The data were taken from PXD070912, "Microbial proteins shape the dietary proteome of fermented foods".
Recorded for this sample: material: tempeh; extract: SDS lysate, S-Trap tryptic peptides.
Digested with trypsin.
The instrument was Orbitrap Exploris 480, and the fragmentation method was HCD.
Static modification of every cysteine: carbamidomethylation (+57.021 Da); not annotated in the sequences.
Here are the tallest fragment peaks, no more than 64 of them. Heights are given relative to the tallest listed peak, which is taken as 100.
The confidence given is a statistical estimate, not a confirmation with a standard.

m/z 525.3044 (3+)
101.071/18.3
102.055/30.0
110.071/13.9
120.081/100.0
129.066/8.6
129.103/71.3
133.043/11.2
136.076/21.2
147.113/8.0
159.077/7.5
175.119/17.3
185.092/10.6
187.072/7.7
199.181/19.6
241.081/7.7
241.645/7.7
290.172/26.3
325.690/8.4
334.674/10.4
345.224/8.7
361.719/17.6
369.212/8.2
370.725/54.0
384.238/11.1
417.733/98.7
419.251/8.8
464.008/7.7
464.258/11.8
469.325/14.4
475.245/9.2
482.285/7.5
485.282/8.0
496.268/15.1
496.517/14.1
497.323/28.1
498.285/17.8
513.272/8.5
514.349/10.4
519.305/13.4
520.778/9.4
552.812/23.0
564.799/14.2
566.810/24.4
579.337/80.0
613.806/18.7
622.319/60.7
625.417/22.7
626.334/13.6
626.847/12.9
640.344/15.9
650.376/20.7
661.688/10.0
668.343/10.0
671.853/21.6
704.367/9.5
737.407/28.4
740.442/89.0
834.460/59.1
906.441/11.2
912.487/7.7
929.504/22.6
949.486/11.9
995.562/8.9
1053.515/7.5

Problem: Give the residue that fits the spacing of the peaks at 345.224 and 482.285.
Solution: Difference 137.061, in line with histidine (H) (residue mass 137.059).

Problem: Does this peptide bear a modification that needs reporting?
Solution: None to report.

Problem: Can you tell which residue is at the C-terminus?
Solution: That is arginine (R).

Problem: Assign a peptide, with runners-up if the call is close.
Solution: RGVAIKDPSAPHGLR - confident

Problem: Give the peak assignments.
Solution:
y8²⁺	417.733
b7	740.442
y5	579.337
y8	834.460
b7²⁺	370.725
y7	737.407
b5	497.323
y5²⁺	290.172
b6	625.417
y6	650.376
b10²⁺	498.285
b7-H2O²⁺	361.719
y1	175.119
a5	469.325
H immonium	110.071
y9	949.486
b4	384.238
internal-PS	185.092
y9²⁺	475.245
b10	995.562
b8²⁺	419.251
y3	345.224
y6²⁺	325.690
y4²⁺	241.645
internal-SA	159.077
y4	482.285

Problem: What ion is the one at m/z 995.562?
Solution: The ion at m/z 995.562 is b10, corresponding to the first 10 residues (RGVAIKDPSA), charge 1+.